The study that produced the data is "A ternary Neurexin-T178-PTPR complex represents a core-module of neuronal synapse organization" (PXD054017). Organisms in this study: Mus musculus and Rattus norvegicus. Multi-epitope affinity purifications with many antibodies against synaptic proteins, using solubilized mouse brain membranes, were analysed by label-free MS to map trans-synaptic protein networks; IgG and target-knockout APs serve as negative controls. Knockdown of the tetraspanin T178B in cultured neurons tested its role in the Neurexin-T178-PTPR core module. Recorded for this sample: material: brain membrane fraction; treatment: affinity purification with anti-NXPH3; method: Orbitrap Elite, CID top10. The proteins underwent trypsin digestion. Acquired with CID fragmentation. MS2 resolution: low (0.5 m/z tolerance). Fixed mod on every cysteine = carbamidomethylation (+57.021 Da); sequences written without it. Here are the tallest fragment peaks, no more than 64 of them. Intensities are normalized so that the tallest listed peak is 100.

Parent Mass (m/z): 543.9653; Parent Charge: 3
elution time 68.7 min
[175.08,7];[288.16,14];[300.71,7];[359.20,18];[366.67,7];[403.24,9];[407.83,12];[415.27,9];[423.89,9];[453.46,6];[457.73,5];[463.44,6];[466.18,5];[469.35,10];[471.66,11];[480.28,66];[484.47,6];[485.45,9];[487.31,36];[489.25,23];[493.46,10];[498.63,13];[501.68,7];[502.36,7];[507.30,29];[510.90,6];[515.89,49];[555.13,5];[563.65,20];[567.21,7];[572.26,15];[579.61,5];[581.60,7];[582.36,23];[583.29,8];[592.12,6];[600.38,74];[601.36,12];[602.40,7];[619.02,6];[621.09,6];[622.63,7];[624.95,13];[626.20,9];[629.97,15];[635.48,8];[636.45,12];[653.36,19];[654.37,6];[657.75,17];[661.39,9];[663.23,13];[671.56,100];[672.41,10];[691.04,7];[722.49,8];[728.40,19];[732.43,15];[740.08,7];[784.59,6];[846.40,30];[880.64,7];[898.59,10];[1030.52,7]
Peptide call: AHD[-18.0106]QNLANLALQALR (confidence 0.85)
Modifications: dehydration on D3
Calculated monoisotopic mass: 1628.8747 Da
Error: -0.4 ppm
Bond coverage: 8 of 14
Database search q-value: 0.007
Neutral mass: 1628.874 Da
Identified fragments: 671.56 [y6], 600.38 [y5], 480.28 [b9(2+)], 515.89 [b10(2+)], 487.31 [y4], 846.40 [b8], 582.36 [y5-H2O], 728.40 [b14(2+)], 653.36 [y6-H2O], 359.20 [y3], 732.43 [b7], 572.26 [b11(2+)], 288.16 [y2 or b3-H2O], 663.23 [y12(2+) or b13-H2O(2+)], 636.45 [b12(2+)], 601.36 [y5 iso1], 469.35 [y4-H2O], 898.59 [y8], 672.41 [y6 iso1], 423.89 [b8(2+)], 661.39 [b6], 485.45 [y9(2+)], 583.29 [y5-H2O iso1], 366.67 [b7(2+)], 175.08 [y1], 300.71 [y5(2+)], 1030.52 [b10], 784.59 [y7]